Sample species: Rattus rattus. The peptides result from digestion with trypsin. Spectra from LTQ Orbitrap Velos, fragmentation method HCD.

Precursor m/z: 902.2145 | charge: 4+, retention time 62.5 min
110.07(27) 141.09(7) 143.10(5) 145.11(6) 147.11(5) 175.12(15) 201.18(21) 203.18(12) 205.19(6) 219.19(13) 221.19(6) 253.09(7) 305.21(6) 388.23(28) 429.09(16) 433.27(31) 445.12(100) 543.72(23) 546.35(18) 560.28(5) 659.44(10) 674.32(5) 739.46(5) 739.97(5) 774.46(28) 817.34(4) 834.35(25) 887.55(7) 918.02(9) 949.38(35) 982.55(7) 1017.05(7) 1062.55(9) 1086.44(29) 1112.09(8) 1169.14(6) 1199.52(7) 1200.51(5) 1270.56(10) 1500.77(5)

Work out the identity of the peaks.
{"175.12": "y1 +R", "388.23": "y3 +VN", "560.28": "y5 +GD", "674.32": "y6 +N", "834.35": "y7 +C(+57.02)", "949.38": "y8 +D", "1086.44": "y9 +H", "543.72": "y9++", "1199.52": "y10 +L", "1270.56": "y11 +A", "433.27": "b1 +(+304.21)-Q", "546.35": "b2 +L", "659.44": "b3 +I", "774.46": "b4 +D", "887.55": "b5 +I", "739.46": "b8++ +TGK(+304.21)", "918.02": "b11++ +NQD", "982.55": "b12++ +E", "1062.55": "b13++ +C(+57.02)", "1112.09": "b14++ +V", "253.09": "int HD", "110.07": "imm(H)", "305.21": "cleaved tag", "739.97": "b8++ 13C", "1200.51": "y10 13C"}

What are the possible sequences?
1) (+304.21)-QLIDITGK(+304.21)NQDEC(+57.02)VIALHDC(+57.02)NGDVNR [almost certain, 99%]

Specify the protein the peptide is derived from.
Ubiquitin associated protein 2-like (Ubap2l, A0A8I5ZUK2, Rattus norvegicus), residues 56 to 81.